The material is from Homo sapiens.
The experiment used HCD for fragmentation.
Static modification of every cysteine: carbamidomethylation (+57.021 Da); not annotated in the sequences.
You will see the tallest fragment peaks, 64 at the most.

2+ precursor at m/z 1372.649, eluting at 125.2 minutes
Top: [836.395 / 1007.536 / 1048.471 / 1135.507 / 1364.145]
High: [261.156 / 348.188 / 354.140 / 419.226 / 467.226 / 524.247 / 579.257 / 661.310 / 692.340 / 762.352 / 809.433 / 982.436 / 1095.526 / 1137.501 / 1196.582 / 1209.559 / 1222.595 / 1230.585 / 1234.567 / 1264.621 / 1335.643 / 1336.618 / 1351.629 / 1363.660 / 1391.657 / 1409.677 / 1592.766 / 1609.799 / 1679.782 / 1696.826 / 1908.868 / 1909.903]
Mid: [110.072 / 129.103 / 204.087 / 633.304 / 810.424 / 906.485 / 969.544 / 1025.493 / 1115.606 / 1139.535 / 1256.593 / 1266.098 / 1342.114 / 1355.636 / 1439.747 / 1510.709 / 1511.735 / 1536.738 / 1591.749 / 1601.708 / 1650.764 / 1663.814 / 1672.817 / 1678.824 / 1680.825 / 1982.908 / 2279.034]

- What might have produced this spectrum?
  TN(+0.98)HIGHTGYLNTVTVSPDGSLCASGGK 99%

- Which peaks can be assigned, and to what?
    1135.51 y12
  1048.47 y11
  1364.15 precursor-NH3 2+
  836.40 y9
  1363.66 precursor-H2O 2+
  1609.80 b15
  1335.64 y14
  579.26 y6
  354.14 b3
  348.19 y4
  1409.68 b13
  419.23 y5
  1696.83 b16
  661.31 b6
  1264.62 y25 2+
  1234.57 y13
  1095.53 b10
  762.35 b7
  1679.78 b16-NH3
  467.23 b4
  261.16 y3
  1209.56 b11
  524.25 b5
  1391.66 b13-H2O
  982.44 b9
  1592.77 b15-NH3
  692.34 y7
  110.07 imm(H)
  1139.54 y23 2+
  1678.82 b16-H2O
  1510.71 b14
  129.10 y1-H2O

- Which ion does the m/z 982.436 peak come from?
  At m/z 982.436 the ion is b9, which denotes the first 9 residues (TNHIGHTGY), charge 1+.

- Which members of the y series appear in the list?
  y3, y4, y5, y6, y7, y9, y11, y12, y13, y14, y23 and y25.

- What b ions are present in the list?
  b3, b4, b5, b6, b7, b9, b10, b11, b13, b14, b15 and b16.

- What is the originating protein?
  Small ribosomal subunit protein RACK1 (RACK1, P63244), residues 186 to 212.